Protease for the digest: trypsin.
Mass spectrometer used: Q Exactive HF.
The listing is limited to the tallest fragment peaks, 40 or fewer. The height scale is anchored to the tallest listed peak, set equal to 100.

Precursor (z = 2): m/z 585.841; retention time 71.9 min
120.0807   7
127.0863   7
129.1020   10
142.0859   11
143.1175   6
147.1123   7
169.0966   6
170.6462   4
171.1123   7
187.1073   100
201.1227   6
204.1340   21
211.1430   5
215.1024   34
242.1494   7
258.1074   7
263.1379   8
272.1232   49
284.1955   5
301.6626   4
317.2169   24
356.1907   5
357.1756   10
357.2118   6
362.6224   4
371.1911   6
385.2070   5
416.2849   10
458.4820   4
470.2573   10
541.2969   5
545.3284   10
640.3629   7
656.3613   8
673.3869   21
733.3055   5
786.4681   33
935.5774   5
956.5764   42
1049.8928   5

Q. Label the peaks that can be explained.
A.
| m/z | ion |
|---|---|
| 187.1073 | a2 |
| 272.1232 | b3 |
| 956.5764 | y9 |
| 215.1024 | b2 |
| 786.4681 | y7 |
| 317.2169 | y3 |
| 204.1340 | y2 |
| 673.3869 | y6 |
| 416.2849 | y4 |
| 545.3284 | y5 |
| 129.1020 | y1-H2O |
| 357.1756 | QEV internal |
| 470.2573 | LQEV internal |
| 656.3613 | y6-NH3 |
| 242.1494 | LQ internal |
| 171.1123 | GL internal |
| 258.1074 | QE internal |
| 147.1123 | y1 |
| 143.1175 | GL-CO internal |
| 357.2118 | a4 |
| 371.1911 | LQE internal |
| 385.2070 | b4 |
| 284.1955 | GLL internal |

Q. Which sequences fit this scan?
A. DVGLLQEVLGK
Estimated probability: 99%

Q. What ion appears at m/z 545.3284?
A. The ion y5 accounts for m/z 545.3284: the last 5 residues (EVLGK), charge 1+.

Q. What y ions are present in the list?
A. y1, y2, y3, y4, y5, y6, y7 and y9.